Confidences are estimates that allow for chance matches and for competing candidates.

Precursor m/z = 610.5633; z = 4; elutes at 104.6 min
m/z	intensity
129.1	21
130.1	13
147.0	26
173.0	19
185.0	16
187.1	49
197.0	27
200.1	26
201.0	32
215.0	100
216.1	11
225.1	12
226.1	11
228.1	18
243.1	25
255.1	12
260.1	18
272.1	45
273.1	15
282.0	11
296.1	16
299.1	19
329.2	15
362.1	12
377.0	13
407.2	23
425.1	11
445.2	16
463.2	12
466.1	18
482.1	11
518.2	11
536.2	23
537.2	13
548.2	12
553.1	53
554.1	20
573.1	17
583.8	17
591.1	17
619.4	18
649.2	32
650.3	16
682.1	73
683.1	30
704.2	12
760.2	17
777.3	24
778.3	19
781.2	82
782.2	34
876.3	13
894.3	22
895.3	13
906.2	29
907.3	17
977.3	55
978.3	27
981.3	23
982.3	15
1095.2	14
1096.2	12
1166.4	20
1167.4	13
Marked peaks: 187.1 -> a2, 215.0 -> b2, 272.1 -> y2, 362.1 -> b3, 463.2 -> b4, 466.1 -> y4, 548.2 -> y10++, 553.1 -> y5, 554.1 -> y5 13C, 573.1 -> b5-H2O, 583.8 -> y11++, 591.1 -> b5, 619.4 -> y12++, 682.1 -> y6, 683.1 -> y6 13C, 704.2 -> b6, 781.2 -> y7, 876.3 -> b8, 894.3 -> y8, 895.3 -> y8 13C, 981.3 -> y9, 982.3 -> y9 13C, 1095.2 -> y10, 1096.2 -> y10 13C, 1166.4 -> y11, 1167.4 -> y11 13C
Call: TLM[+15.9949]TQIDGVNLAANSLVESGHPR
Confidence: 0.99
Lower-ranked matches: none
Chemical formula: C102H171N31O36S
Intensity explained: 49%
Cleavages seen: 16 of 22
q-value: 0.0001
Order not shown by the fragments: T1-L2, D7-G8, V9-L11, G20-H21, P22-R23

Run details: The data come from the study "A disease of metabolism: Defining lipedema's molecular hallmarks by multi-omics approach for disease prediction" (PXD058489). Organism: Homo sapiens. Conditions of this sample: run type: fraction series; material: subcutaneous adipose tissue; fraction: gel slice 1. For digestion, trypsin was used. Analysis was carried out on Orbitrap Fusion Lumos. Expect fragment mass errors of up to 0.5 m/z.